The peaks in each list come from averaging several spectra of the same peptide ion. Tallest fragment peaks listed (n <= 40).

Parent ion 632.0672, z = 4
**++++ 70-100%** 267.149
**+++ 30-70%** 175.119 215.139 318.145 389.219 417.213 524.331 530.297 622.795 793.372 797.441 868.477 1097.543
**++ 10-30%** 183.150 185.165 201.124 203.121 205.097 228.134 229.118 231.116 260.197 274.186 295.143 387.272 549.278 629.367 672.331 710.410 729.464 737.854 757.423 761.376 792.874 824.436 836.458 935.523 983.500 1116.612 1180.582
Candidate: FFPGYVLVQMVM(+15.99)NDASWHLVR (prob. 98%)
Mods: oxidation on M12 | Elemental formula: C118H173N29O29S2 | Monoisotopic mass: 2524.2395 Da | Explained intensity: 68% | Bonds covered: 14 of 20 | Taxon: Escherichia coli | Stretches of unproven order: P3-L7, V8-Q9
Marked peaks: 175.119 y1; 203.121 internal-MV-CO; 228.134 internal-VQ; 231.116 internal-MV; 267.149 a2; 274.186 y2; 295.143 b2; 318.145 internal-PGY; 387.272 y3; 417.213 internal-PGYV; 524.331 y4; 530.297 internal-PGYVL; 549.278 y9 2+; 622.795 y10 2+; 629.367 internal-PGYVLV; 672.331 y11 2+; 710.410 y5; 737.854 y12 2+; 792.874 y13-H2O 2+; 797.441 y6; 824.436 b7; 868.477 y7; 983.500 y8; 1097.543 y9; 1180.582 y20-H2O 2+

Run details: Species: Escherichia coli. How were the ions fragmented? By HCD.